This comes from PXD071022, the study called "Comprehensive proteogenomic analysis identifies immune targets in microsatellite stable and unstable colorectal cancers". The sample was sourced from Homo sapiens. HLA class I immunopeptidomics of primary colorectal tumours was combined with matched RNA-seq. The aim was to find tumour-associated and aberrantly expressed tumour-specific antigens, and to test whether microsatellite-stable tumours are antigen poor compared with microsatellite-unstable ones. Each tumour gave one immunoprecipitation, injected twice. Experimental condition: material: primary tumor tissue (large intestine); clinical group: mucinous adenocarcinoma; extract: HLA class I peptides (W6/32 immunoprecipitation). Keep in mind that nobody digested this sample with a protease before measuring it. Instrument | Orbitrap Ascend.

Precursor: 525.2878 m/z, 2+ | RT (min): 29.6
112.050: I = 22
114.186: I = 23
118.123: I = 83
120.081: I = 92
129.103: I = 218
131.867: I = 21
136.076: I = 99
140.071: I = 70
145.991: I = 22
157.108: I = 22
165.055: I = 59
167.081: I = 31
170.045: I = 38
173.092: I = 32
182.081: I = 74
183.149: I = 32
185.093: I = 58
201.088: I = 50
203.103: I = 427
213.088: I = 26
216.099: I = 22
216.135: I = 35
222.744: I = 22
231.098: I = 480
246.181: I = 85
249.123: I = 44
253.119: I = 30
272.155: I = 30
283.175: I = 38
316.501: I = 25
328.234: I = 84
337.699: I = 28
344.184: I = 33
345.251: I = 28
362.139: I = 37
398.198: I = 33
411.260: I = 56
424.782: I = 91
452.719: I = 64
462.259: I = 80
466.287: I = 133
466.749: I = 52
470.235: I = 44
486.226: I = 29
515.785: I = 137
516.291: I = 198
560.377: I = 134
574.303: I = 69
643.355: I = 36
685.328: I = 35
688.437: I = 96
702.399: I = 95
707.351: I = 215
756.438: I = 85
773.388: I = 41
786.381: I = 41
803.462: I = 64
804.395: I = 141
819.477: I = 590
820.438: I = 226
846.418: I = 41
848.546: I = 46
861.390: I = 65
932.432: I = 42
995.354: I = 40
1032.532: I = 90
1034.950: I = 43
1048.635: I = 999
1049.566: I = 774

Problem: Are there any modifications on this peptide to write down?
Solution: No modification to report.

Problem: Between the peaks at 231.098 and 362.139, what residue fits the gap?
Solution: The peaks are 131.041 apart, matching methionine (M) with residue mass 131.040.

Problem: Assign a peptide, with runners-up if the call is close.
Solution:
- TEMQSKVKV | confident

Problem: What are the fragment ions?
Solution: y2 +KV 246.181 | y3 +V 345.251 | y5 +SK 560.377 | y6 +Q 688.437 | y7 +M 819.477 | b2 +TE 231.098 | b3 +M 362.139 | b7 804.395 | b8++ +K 466.749 | b2-H2O 213.088 | b7-H2O 786.381 | a2 203.103 | precursor 1049.566

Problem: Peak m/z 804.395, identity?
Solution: Identity of m/z 804.395: b7 - the first 7 residues (TEMQSKV), charge 1+.

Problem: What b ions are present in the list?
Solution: b2, b3, b7 and b8.